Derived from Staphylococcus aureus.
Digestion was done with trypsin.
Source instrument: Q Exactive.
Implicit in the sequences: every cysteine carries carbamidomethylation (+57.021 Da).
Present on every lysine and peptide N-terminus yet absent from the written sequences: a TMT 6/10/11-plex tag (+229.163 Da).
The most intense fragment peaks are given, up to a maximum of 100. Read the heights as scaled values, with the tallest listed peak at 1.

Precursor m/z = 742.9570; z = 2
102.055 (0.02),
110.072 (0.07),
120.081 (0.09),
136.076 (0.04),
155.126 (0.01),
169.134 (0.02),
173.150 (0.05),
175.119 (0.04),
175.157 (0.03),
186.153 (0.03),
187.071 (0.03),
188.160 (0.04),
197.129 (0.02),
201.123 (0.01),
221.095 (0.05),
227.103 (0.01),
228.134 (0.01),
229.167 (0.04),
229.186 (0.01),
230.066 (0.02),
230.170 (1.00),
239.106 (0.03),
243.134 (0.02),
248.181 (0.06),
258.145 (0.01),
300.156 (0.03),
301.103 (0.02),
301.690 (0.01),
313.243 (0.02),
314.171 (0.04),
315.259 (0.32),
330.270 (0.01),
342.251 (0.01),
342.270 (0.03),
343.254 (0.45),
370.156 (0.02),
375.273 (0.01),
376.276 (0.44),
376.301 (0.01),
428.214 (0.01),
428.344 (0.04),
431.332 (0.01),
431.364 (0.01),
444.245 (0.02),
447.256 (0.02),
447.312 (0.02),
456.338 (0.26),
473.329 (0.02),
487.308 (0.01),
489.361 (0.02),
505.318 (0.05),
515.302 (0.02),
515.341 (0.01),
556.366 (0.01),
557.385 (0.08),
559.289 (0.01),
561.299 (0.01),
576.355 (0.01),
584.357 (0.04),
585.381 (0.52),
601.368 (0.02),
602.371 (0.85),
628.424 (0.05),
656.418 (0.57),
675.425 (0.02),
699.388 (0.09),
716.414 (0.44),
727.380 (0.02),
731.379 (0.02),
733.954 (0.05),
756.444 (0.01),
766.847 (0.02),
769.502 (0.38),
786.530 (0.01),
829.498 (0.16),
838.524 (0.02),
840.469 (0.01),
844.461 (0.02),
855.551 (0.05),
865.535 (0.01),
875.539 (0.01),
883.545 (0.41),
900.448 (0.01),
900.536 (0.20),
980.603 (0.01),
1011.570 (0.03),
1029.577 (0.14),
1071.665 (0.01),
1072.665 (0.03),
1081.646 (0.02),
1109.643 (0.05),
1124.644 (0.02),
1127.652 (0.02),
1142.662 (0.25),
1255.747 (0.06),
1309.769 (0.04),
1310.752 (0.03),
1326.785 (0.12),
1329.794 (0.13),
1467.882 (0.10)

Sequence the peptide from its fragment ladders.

Neutral precursor mass: 1483.899 Da, from m/z 742.9570 at charge 2+.

y ladder as read from the C-terminus, with water plus a proton (19.018) as the base:
y1 376.276: +357.258 = K(+229.16)
y2 505.318: +129.042 = E
y3 602.371: +97.053 = P
y4 716.414: +114.043 = N
y5 829.498: +113.084 = L/I
y6 900.536: +71.038 = A
y7 1029.577: +129.041 = E
y8 1142.662: +113.085 = L/I
The gap from the last y ion to the whole peptide (MH+) is 342.24, which corresponds to L/I with the terminal +229.16

The b series is read from the N-terminus and starts from a proton (1.007):
b1 343.254: +342.247 = L/I with the terminal +229.16
b2 456.338: +113.084 = L/I
b3 585.381: +129.043 = E
b4 656.418: +71.037 = A
b5 769.502: +113.084 = L/I
b6 883.545: +114.043 = N
b7 980.603: +97.058 = P
b8 1109.643: +129.040 = E
Spacing between the final b ion and MH+ minus water: 357.25 = K(+229.16)

Calculated mass 1483.902 Da; matched peptide ILEAINPEK. Caveat: nothing in these steps tells L from I.

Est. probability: 0.99
Annotation:
m/z 376.28: y1
m/z 505.32: y2
m/z 602.37: y3
m/z 716.41: y4
m/z 829.50: y5
m/z 900.54: y6
m/z 1029.58: y7
m/z 1142.66: y8
m/z 343.25: b1
m/z 456.34: b2
m/z 585.38: b3
m/z 656.42: b4
m/z 769.50: b5
m/z 883.55: b6
m/z 980.60: b7
m/z 1109.64: b8
m/z 487.31: y2-H2O
m/z 584.36: y3-H2O
m/z 699.39: y4-NH3
m/z 1011.57: y7-H2O
m/z 1124.64: y8-H2O
m/z 865.54: b6-H2O
m/z 315.26: a1
m/z 428.34: a2
m/z 557.39: a3
m/z 628.42: a4
m/z 855.55: a6
m/z 1081.65: a8
m/z 733.95: precursor-H2O²⁺
m/z 227.10: internal PE
m/z 228.13: internal IN
m/z 243.13: internal LE
m/z 314.17: internal LEA
m/z 428.21: internal EAIN
m/z 102.06: immonium E
m/z 230.17: tag ion